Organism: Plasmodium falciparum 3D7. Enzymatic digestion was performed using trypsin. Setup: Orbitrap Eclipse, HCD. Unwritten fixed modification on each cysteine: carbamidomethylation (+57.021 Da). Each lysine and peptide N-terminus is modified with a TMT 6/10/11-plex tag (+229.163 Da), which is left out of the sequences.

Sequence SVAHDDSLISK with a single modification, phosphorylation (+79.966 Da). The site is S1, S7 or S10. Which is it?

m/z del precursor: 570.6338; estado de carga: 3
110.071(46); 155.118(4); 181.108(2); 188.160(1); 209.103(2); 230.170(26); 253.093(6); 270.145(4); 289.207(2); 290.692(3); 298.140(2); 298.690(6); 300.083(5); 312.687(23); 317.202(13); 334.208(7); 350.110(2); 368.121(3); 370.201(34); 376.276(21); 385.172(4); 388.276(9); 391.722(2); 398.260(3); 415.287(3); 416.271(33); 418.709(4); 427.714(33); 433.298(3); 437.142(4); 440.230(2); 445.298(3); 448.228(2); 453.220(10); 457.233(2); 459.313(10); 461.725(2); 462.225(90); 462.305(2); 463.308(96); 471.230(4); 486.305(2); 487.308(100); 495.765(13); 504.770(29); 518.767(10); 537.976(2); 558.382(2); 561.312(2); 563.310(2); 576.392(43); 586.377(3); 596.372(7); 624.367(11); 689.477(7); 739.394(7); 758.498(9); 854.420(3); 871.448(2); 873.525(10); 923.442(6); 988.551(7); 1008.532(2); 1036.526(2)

S7 is the site: SVAHDDS(ph)LISK. S7 fits y2 at 463.308, y3 at 576.392 and y4 at 689.477; the alternative, S10, fails to. What is seen for b5(2+) at 370.201, b2 at 416.271 and b3 at 487.308 fits S7 and does not fit S1.

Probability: 0.99
Ions assigned: 376.276 [y1] | 463.308 [y2] | 576.392 [y3] | 689.477 [y4] | 317.202 [b1] | 416.271 [b2] | 487.308 [b3] | 624.367 [b4] | 312.687 [b4(2+)] | 739.394 [b5] | 370.201 [b5(2+)] | 854.420 [b6] | 427.714 [b6(2+)] | 445.298 [y2-18] | 558.382 [y3-18] | 758.498 [y5-98] | 873.525 [y6-98] | 988.551 [y7-98] | 563.310 [y8-98(2+)] | 398.260 [b2-18] | 418.709 [b6-18(2+)] | 923.442 [b7-98] | 462.225 [b7-98(2+)] | 1036.526 [b8-98] | 518.767 [b8-98(2+)] | 289.207 [a1] | 388.276 [a2] | 459.313 [a3] | 596.372 [a4] | 537.976 [p-98(3+)] | 181.108 [AH-28 internal] | 209.103 [AH internal] | 253.093 [HD internal] | 368.121 [HDD internal] | 110.071 [Imm-H] | 230.170 [tag ion]